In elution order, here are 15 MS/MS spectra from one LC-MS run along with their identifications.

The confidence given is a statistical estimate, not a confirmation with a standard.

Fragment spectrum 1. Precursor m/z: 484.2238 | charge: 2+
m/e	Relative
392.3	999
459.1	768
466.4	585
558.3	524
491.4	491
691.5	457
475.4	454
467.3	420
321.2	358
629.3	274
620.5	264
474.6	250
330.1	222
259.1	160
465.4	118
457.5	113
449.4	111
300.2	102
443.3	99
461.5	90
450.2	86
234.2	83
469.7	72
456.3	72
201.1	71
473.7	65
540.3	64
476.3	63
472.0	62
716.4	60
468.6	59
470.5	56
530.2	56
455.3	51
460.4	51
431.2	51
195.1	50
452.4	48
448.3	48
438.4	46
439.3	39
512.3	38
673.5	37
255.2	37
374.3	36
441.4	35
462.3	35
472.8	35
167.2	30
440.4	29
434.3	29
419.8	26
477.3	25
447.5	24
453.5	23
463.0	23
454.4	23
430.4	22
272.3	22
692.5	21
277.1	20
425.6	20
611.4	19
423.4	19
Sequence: EM[Oxidation]AEVASSK
Match confidence: confident
Other possibilities: none
Assignments: y4+ (392.3), b5-H2O+ (558.3), y5+ (491.4), y7+ (691.5), p-H2O++ (475.4), y3+ (321.2), b6-H2O+ (629.3), y6+ (620.5), b3-H2O+ (330.1), b2-H2O+ (259.1), y2+ (234.2), b7-H2O+ (716.4), y7-H2O+ (673.5), y4-H2O+ (374.3), y7+ 13C (692.5), b2+ (277.1)

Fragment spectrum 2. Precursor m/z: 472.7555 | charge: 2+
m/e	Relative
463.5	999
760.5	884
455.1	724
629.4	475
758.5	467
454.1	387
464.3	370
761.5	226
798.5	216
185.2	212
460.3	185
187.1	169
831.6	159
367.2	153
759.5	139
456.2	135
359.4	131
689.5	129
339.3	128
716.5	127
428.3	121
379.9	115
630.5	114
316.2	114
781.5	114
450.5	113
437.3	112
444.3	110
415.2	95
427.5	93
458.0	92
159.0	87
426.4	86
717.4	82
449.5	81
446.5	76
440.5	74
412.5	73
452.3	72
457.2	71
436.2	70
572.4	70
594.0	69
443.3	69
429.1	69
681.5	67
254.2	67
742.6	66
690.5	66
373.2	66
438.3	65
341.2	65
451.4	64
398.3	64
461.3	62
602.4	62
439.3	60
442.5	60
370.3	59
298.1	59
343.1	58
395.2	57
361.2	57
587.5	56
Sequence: DAEGNVLVK
Match confidence: confident
Other possibilities: none
Assignments: p-H2O++ (463.5), y6+ (629.4), y7+ (758.5), b8+ (798.5), b2+ (187.1), y7+ 13C (759.5), y3+ (359.4), y7++ (379.9), y6+ 13C (630.5), b3+ (316.2), b8-NH3+ (781.5), a2+ (159.0), y5+ (572.4), b7-H2O+ (681.5), b4+ (373.2), b3-H2O+ (298.1)

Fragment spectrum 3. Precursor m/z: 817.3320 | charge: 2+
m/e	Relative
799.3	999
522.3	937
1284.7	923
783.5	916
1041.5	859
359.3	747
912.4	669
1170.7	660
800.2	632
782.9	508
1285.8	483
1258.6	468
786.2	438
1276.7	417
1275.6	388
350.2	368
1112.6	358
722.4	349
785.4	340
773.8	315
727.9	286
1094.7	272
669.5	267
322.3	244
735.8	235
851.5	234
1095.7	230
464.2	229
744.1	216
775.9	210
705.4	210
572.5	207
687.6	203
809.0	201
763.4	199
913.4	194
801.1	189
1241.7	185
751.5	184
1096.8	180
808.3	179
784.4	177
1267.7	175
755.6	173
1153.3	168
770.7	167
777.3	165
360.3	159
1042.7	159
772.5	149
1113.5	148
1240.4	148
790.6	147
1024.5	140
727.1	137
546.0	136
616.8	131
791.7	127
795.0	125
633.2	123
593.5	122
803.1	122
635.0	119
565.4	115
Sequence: YWNEEENM[Oxidation]YPSR
Match confidence: confident
Other possibilities: none
Assignments: y4+ (522.3), y10+ (1284.7), y6+ (783.5), y8+ (1041.5), y3+ (359.3), y7+ (912.4), y9+ (1170.7), y10+ 13C (1285.8), b9+ (1275.6), b2+ (350.2), b8+ (1112.6), b5+ (722.4), y5+ (669.5), a2+ (322.3), b6+ (851.5), b3+ (464.2), b5-NH3+ (705.4), y7+ 13C (913.4), p-H2O++ (808.3), y6+ 13C (784.4), y10-NH3+ (1267.7), y3+ 13C (360.3), y8+ 13C (1042.7), b8+ 13C (1113.5), y8-NH3+ (1024.5), b4+ (593.5), a4+ (565.4)

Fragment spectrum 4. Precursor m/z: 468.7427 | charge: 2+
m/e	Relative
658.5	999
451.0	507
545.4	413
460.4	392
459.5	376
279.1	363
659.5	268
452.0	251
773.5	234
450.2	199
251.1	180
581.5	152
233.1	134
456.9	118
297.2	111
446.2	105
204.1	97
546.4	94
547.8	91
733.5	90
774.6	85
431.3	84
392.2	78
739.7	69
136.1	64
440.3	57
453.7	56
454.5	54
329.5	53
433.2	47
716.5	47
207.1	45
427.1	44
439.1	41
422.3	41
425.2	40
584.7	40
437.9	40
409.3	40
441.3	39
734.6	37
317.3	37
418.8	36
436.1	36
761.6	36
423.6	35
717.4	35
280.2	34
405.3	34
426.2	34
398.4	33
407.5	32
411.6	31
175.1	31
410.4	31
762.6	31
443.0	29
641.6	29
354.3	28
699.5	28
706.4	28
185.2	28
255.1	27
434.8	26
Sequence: YDINNLGK
Match confidence: confident
Other possibilities: none
Assignments: y6+ (658.5), y5+ (545.4), p-H2O++ (459.5), b2+ (279.1), y6+ 13C (659.5), y7+ (773.5), a2+ (251.1), y2+ (204.1), y5+ 13C (546.4), b6+ (733.5), y7+ 13C (774.6), y4+ (431.3), b3+ (392.2), b6+ 13C (734.6), y3+ (317.3)

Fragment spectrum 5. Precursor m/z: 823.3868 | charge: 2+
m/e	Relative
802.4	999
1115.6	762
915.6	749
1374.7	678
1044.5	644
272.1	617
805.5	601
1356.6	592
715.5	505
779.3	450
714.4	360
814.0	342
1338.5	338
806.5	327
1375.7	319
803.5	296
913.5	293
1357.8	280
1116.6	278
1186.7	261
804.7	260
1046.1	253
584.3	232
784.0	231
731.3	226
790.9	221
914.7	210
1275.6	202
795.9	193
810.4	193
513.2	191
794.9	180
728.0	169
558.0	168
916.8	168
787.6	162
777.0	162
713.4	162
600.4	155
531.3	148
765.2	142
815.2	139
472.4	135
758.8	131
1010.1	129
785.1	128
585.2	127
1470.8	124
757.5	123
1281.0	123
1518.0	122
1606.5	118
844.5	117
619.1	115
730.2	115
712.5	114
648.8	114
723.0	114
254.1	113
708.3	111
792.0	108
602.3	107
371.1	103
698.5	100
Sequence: EDNTAAEISDQTVPR
Match confidence: confident
Other possibilities: none
Assignments: y7+ (802.4), y10+ (1115.6), y8+ (915.6), b13+ (1374.7), y9+ (1044.5), y2+ (272.1), b13-H2O+ (1356.6), y6+ (715.5), p-H2O++ (814.0), b13+ 13C (1375.7), y7+ 13C (803.5), b9-H2O+ (913.5), b13-H2O+ 13C (1357.8), y10+ 13C (1116.6), y11+ (1186.7), b6-H2O+ (584.3), b7+ (731.3), b9-H2O+ 13C (914.7), b12+ (1275.6), b5-H2O+ (513.2), y8+ 13C (916.8), b7-H2O+ (713.4), y5+ (600.4), b5+ (531.3), y4+ (472.4), y14++ (758.8), b8+ (844.5), b6+ (602.3)

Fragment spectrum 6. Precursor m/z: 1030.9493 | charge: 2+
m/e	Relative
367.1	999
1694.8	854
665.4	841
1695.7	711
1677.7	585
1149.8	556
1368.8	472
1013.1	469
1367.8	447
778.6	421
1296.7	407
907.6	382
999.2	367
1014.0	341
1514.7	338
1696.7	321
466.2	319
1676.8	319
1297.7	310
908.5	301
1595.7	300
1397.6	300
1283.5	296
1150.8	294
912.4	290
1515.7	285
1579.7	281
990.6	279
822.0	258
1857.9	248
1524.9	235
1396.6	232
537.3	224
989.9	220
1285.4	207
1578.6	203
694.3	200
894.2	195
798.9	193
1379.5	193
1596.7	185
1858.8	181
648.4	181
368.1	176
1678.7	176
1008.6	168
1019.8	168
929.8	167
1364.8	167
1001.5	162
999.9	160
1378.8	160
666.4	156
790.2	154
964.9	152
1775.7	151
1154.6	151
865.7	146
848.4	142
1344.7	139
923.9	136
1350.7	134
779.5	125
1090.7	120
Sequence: DTDSQM[Oxidation]AM[Oxidation]NQEIQAVYGK
Match confidence: confident
Other possibilities: none
Assignments: y3+ (367.1), b15+ (1694.8), y6+ (665.4), b15+ 13C (1695.7), b15-NH3+ (1677.7), y10+ (1149.8), y12+ 13C (1368.8), y12+ (1367.8), y7+ (778.6), y11+ (1296.7), y8+ (907.6), y13+ (1514.7), y4+ (466.2), b15-H2O+ (1676.8), y11+ 13C (1297.7), b14+ (1595.7), b11+ (1283.5), y10+ 13C (1150.8), b8+ (912.4), y13+ 13C (1515.7), y14++ (822.0), b16+ (1857.9), b12+ (1396.6), y5+ (537.3), b14-NH3+ (1578.6), b6+ (694.3), b14+ 13C (1596.7), b16+ 13C (1858.8), y6-NH3+ (648.4), y3+ 13C (368.1), b15-NH3+ 13C (1678.7), y6+ 13C (666.4), b10+ (1154.6), y15++ (865.7), y12-NH3+ (1350.7), y7+ 13C (779.5)

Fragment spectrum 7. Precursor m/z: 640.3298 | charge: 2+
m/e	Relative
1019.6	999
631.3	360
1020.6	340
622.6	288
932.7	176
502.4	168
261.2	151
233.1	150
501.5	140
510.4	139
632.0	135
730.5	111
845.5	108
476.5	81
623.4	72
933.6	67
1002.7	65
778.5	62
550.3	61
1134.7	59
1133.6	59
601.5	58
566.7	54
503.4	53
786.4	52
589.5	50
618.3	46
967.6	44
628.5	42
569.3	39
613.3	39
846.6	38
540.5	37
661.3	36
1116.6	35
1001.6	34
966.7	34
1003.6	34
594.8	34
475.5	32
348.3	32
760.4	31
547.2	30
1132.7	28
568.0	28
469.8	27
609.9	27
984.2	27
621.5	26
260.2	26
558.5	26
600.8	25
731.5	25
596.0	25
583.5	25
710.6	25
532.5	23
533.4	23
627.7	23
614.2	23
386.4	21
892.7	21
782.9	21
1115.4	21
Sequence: FLSSDEVNQLK
Match confidence: confident
Other possibilities: none
Assignments: y9+ (1019.6), p-H2O++ (631.3), y8+ (932.7), y4+ (502.4), b2+ (261.2), y9-H2O++ (501.5), y9++ (510.4), y6+ (730.5), y7+ (845.5), y8+ 13C (933.6), b7+ (778.5), b5+ (550.3), b10+ (1133.6), y5+ (601.5), y4+ 13C (503.4), y7+ 13C (846.6), b6-H2O+ (661.3), b10-NH3+ (1116.6), y9-H2O+ (1001.6), b3+ (348.3), b7-H2O+ (760.4), y10+ (1132.7), y2+ (260.2), y6+ 13C (731.5)

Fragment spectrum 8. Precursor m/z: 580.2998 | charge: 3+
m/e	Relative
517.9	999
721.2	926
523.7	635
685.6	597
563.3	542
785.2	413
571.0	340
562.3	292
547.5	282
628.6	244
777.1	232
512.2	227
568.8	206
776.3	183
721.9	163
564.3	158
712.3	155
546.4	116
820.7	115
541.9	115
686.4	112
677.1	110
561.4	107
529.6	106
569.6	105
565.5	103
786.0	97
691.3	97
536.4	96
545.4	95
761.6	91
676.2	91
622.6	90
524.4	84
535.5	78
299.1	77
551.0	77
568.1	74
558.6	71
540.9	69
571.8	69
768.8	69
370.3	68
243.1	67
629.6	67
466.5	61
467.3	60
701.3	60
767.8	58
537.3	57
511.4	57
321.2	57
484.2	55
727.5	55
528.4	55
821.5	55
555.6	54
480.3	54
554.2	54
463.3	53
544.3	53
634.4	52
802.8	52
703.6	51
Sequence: VAQANTPLDAEGHFIR
Match confidence: fairly confident
Other possibilities: none
Assignments: y13++ (721.2), y14+++ (523.7), y12++ (685.6), y14++ (785.2), y11++ (628.6), y15++ (820.7), y9++ (529.6), b3+ (299.1), b4+ (370.3), b5+ (484.2)

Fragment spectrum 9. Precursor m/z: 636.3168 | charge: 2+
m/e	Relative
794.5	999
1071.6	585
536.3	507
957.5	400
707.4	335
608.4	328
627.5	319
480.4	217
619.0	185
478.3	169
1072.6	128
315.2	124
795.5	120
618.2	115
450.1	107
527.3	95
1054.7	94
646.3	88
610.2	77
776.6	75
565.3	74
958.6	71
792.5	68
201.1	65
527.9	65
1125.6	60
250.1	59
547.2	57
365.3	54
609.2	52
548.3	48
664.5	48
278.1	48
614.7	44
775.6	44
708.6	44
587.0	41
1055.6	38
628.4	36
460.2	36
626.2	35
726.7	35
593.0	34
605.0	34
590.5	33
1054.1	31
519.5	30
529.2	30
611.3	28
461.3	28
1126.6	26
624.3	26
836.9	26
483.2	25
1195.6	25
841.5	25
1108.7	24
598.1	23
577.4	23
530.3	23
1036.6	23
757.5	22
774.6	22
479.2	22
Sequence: SLNYSVQDFAK
Match confidence: confident
Other possibilities: none
Assignments: y7+ (794.5), y9+ (1071.6), y9++ (536.3), y8+ (957.5), y6+ (707.4), y5+ (608.4), p-H2O++ (627.5), y4+ (480.4), b4+ (478.3), y9+ 13C (1072.6), b3+ (315.2), y7+ 13C (795.5), a4+ (450.1), y9-H2O++ (527.3), b6-H2O+ (646.3), b5+ (565.3), y8+ 13C (958.6), b7+ (792.5), b10+ (1125.6), b5-H2O+ (547.2), y3+ (365.3), y5+ 13C (609.2), b6+ (664.5), y6+ 13C (708.6), b4-H2O+ (460.2), y10++ (593.0), b10+ 13C (1126.6), b9-H2O+ (1036.6), b4+ 13C (479.2)

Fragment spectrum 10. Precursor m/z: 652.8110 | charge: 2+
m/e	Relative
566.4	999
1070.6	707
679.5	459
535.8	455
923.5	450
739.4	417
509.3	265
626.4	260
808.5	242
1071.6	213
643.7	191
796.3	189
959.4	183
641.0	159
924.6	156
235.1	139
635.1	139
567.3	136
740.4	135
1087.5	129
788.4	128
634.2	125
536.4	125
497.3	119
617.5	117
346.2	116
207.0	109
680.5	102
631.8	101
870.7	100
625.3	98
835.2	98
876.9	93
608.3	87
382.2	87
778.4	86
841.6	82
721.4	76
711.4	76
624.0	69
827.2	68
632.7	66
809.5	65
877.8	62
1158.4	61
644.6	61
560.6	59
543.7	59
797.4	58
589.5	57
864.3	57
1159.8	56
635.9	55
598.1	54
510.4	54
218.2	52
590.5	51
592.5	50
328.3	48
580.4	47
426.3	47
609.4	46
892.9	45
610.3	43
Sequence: AYFDEIGYQAK
Match confidence: confident
Other possibilities: none
Assignments: y5+ (566.4), y9+ (1070.6), y6+ (679.5), y9++ (535.8), y8+ (923.5), b6+ (739.4), y4+ (509.3), b5+ (626.4), y7+ (808.5), y9+ 13C (1071.6), p-H2O++ (643.7), b7+ (796.3), b8+ (959.4), y8+ 13C (924.6), b2+ (235.1), y5+ 13C (567.3), b6+ 13C (740.4), b9+ (1087.5), b4+ (497.3), y10++ (617.5), y3+ (346.2), a2+ (207.0), y6+ 13C (680.5), b5-H2O+ (608.3), b3+ (382.2), b7-H2O+ (778.4), b6-H2O+ (721.4), a6+ (711.4), y7+ 13C (809.5), b7+ 13C (797.4), y4+ 13C (510.4), y2+ (218.2), y3-H2O+ (328.3), b5-H2O+ 13C (609.4)

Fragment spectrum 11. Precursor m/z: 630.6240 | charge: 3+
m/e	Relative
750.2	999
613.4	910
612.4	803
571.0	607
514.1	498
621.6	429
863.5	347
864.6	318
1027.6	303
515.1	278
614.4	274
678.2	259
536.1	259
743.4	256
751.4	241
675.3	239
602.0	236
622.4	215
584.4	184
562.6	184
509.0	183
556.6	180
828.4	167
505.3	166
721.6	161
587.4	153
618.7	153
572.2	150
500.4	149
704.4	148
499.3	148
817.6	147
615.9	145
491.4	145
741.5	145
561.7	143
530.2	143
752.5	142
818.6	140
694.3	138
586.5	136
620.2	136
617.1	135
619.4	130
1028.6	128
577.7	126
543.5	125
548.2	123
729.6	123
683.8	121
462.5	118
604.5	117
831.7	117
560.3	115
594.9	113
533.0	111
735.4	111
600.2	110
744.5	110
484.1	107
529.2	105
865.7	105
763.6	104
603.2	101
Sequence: IRNDYSDYLDVMEEK
Match confidence: fairly confident
Other possibilities: none
Assignments: y6+ (750.2), b9++ (571.0), y8++ or b8++ (514.1), y7+ (863.5), b8+ (1027.6), y4+ (536.1), b12++ (743.4), y6+ 13C (751.4), b4+ (499.3), b8+ 13C (1028.6)

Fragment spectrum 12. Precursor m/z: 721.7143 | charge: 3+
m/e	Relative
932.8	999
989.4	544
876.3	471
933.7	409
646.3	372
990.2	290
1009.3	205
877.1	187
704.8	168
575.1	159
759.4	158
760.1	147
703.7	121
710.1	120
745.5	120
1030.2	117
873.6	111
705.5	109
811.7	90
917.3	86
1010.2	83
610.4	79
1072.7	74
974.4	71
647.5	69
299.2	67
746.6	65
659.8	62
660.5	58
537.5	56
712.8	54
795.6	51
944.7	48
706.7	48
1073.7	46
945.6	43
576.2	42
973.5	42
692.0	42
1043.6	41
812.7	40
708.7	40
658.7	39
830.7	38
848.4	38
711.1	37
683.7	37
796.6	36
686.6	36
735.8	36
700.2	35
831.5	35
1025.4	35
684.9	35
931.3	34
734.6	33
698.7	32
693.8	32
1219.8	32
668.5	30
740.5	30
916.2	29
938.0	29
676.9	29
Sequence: VSVTGQLYGSVGAAQVADELAK
Match confidence: fairly confident
Other possibilities: none
Assignments: y20++ (989.4), y6+ (646.3), b21++ (1009.3), b12++ (575.1), b16++ (759.4), b15++ (710.1), y7+ (745.5), y8+ (873.6), b19++ (917.3), b13++ (610.4), y11+ (1072.7), y6+ 13C (647.5), y7+ 13C (746.6), y9+ (944.7), y14++ (658.7), b8+ (848.4), b13+ (1219.8), b7-NH3+ (668.5)

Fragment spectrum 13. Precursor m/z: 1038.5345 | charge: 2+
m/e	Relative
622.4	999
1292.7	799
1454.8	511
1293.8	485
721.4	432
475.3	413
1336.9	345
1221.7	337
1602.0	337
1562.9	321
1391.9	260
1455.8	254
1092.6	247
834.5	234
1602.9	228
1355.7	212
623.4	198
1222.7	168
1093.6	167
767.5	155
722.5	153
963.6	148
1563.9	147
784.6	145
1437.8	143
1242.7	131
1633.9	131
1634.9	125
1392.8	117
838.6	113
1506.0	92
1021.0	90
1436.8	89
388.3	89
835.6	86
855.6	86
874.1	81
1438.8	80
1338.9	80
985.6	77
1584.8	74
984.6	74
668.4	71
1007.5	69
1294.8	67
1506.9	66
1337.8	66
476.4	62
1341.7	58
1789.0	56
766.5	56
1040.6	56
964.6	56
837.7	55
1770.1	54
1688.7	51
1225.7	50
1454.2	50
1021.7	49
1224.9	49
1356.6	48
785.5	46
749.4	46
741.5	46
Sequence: ITDLAGNVAEEELVFSVNR
Match confidence: confident
Other possibilities: none
Assignments: y5+ (622.4), y11+ (1292.7), b14+ (1454.8), y11+ 13C (1293.8), y6+ (721.4), y4+ (475.3), y10+ (1221.7), b15+ (1602.0), y14+ (1562.9), y12+ (1391.9), b14+ 13C (1455.8), y9+ (1092.6), y7+ (834.5), b15+ 13C (1602.9), b13+ (1355.7), y5+ 13C (623.4), y10+ 13C (1222.7), y9+ 13C (1093.6), b8-NH3+ (767.5), y6+ 13C (722.5), y8+ (963.6), y14+ 13C (1563.9), b8+ (784.6), b14-NH3+ (1437.8), b12+ (1242.7), y15+ (1633.9), y15+ 13C (1634.9), y12+ 13C (1392.8), b9-NH3+ (838.6), y13+ (1506.0), b14-H2O+ (1436.8), y3+ (388.3), y7+ 13C (835.6), b9+ (855.6), y16++ (874.1), b14-NH3+ 13C (1438.8), b13-NH3+ (1338.9), b15-NH3+ (1584.8), b10+ (984.6), b7-NH3+ (668.4), y13+ 13C (1506.9), y4+ 13C (476.4), b8-H2O+ (766.5), y8+ 13C (964.6), b9-H2O+ (837.7), b17-H2O+ (1770.1), b12-NH3+ (1225.7), b13+ 13C (1356.6), b8+ 13C (785.5)

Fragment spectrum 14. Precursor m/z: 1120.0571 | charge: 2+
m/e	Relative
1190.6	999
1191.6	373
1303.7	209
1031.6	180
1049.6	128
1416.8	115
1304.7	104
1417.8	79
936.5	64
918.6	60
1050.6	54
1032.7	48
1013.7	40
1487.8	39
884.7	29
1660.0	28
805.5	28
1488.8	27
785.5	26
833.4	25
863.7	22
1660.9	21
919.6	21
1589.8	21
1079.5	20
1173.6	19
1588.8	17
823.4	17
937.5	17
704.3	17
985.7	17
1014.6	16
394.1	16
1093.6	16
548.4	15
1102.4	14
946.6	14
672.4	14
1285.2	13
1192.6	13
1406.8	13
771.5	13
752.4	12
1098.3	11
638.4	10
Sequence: M[Oxidation]VFSVATALIPFLENDDANR
Match confidence: confident
Other possibilities: none
Assignments: y10+ (1190.6), y10+ 13C (1191.6), y11+ (1303.7), b10-H2O+ (1031.6), b10+ (1049.6), y12+ (1416.8), y11+ 13C (1304.7), y12+ 13C (1417.8), b9+ (936.5), b9-H2O+ (918.6), b10+ 13C (1050.6), b10-H2O+ 13C (1032.7), y13+ (1487.8), y15+ (1660.0), b8-H2O+ (805.5), y13+ 13C (1488.8), y7+ (833.4), y15+ 13C (1660.9), b9-H2O+ 13C (919.6), b9+ 13C (937.5), y9+ (1093.6), b13+ (1406.8), b7+ (752.4)

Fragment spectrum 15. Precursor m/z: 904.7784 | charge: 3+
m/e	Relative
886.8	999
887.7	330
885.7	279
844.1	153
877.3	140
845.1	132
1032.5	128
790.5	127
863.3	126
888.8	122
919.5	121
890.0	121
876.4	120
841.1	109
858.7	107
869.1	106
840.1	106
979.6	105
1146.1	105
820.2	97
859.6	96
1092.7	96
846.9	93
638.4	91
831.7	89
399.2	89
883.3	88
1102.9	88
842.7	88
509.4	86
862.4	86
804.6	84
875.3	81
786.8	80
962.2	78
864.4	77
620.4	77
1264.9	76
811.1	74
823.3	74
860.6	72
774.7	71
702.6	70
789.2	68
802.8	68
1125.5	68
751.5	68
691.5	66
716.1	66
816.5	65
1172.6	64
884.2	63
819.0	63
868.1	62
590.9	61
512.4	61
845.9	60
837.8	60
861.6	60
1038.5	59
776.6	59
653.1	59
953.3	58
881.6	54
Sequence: ALYDLDVEIEENSELDLLESFQK
Match confidence: confident
Other possibilities: none
Assignments: b9+ (1032.5), b7+ (790.5), b8+ (919.5), y14++ (841.1), b15-H2O++ (858.7), y8+ (979.6), b20++ (1146.1), y9+ (1092.7), y5+ (638.4), b19++ (1102.9), y4+ (509.4), y16++ (962.2), y5-H2O+ (620.4), b14++ (811.1), y19++ (1125.5), y6+ (751.5), b6+ (691.5), y13++ (776.6)

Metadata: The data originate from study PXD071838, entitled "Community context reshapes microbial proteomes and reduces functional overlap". Protease used: trypsin. The method of fragmentation was CID. Fragment m/z values are accurate only to about 0.5.